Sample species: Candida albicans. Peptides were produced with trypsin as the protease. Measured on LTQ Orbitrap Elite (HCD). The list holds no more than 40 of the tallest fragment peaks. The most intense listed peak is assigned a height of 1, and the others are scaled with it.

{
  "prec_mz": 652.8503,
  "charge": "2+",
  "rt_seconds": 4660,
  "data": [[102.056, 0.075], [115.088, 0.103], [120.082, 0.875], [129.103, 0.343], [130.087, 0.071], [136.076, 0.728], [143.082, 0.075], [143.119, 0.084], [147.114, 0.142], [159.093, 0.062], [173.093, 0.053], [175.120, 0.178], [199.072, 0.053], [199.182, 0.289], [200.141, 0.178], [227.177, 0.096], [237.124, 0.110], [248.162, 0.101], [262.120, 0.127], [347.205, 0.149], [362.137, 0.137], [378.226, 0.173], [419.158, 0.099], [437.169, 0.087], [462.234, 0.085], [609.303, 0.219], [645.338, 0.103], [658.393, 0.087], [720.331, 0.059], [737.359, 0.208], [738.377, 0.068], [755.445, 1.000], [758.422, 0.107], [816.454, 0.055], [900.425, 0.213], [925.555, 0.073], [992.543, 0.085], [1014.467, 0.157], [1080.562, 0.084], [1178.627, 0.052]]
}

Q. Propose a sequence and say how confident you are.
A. ESYGIPPTLTAR
Match confidence: near certain

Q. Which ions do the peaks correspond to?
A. 102.06: a1, 136.08: imm(Y), 173.09: int(TA), 175.12: y1, 199.07: b2-18, 347.21: y3, 362.14: b3-18, 378.23: y7(2+), 419.16: b4-18, 437.17: b4, 658.39: y6, 755.45: y7, 925.56: y9
Probable co-eluting peptide: AAFNYQFDATR (2+, m/z 652.31): 143.08: b2, 462.23: y4, 609.30: y5, 737.36: y6, 900.43: y7, 1014.47: y8